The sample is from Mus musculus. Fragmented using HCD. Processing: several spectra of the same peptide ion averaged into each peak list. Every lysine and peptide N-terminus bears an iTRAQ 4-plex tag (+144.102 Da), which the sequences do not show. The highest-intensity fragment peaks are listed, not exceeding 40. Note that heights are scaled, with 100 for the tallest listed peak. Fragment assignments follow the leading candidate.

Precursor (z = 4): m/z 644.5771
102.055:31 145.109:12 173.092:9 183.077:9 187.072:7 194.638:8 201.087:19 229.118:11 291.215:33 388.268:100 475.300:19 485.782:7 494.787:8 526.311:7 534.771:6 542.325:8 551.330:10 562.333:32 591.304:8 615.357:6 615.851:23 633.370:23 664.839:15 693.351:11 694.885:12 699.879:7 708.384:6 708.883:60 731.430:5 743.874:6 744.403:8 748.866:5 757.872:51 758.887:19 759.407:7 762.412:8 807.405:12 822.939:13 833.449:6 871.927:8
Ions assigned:
y1 291.215
y2 388.268
y2^2 194.638
y3 475.300
y4 562.333
y5 633.370
y6 762.412
y7 833.449
b10^2 664.839
b11^2 693.351
b12^2 757.872
b13^2 807.405
b14^2 871.927
y5-18 615.357
y6-18 744.403
b5-98 731.430
b8-98^2 494.787
b8-18^2 534.771
b9-98^2 551.330
b10-98^2 615.851
b12-98^2 708.883
b12-18^2 748.866
b14-98^2 822.939
int. EA-28 173.092
int. EA-18 183.077
int. EG 187.072
int. EA 201.087
int. EV 229.118
Imm-E 102.055
tag ion 145.109
Match: SSKAS[Phospho]LGSLEGEVEAEASSPK
Match probability: 0.35
Next best: SSKASLGS[Phospho]LEGEVEAEASSPK (0.30); S[Phospho]SKASLGSLEGEVEAEASSPK (0.20); SS[Phospho]KASLGSLEGEVEAEASSPK (0.15)
Positional isomers that this scan does not fully resolve.